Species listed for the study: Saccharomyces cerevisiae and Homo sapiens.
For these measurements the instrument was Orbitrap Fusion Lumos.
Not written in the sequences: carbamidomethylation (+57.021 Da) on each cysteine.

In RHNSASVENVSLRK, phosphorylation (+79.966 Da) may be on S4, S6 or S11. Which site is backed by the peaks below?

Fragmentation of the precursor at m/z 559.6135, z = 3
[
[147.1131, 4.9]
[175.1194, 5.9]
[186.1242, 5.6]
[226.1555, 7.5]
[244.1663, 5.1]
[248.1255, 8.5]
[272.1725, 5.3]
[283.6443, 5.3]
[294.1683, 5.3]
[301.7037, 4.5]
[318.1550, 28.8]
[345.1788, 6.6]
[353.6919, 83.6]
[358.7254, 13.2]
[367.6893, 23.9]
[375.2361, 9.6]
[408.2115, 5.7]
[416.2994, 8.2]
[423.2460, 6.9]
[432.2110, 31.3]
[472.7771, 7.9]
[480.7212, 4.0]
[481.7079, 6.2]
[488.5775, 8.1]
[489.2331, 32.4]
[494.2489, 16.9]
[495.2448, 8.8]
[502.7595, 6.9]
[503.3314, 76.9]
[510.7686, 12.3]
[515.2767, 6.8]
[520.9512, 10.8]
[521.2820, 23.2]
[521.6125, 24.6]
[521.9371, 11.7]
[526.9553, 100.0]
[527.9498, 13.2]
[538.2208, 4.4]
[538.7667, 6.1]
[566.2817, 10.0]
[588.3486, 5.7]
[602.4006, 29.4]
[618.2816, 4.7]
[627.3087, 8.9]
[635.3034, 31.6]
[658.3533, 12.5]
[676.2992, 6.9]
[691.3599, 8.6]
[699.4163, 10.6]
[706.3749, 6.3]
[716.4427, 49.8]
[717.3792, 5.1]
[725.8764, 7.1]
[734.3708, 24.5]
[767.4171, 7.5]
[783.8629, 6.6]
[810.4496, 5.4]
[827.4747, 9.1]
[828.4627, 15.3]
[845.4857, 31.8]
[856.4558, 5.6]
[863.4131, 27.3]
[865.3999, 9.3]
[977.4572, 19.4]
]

The modification must be on S6, not on S4, to fit b4²⁺ at 248.1255, b4 at 495.2448 and b5 at 566.2817. y4 at 503.3314, y6 at 716.4427 and y7 at 845.4857 can be matched with the modification on S6, but not with it on S11. It sits on S6: RHNSAS[+79.9663]VENVSLRK.

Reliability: firm, 99%
Peak annotations: 147.1131 y1; 248.1255 b4²⁺; 283.6443 b5²⁺; 294.1683 b2; 301.7037 y5²⁺; 318.1550 b6-H3PO4²⁺; 358.7254 y6²⁺; 367.6893 b7-H3PO4²⁺; 408.2115 b3; 416.2994 y3; 423.2460 y7²⁺; 432.2110 b8-H3PO4²⁺; 472.7771 y8²⁺; 489.2331 b9-H3PO4²⁺; 495.2448 b4; 503.3314 y4; 526.9553 precursor-H3PO4³⁺; 538.2208 b9²⁺; 538.7667 b10-H3PO4²⁺; 566.2817 b5; 602.4006 y5; 699.4163 y6-NH3; 716.4427 y6; 734.3708 b7-H3PO4; 827.4747 y7-H2O; 828.4627 y7-NH3; 845.4857 y7; 863.4131 b8-H3PO4; 977.4572 b9-H3PO4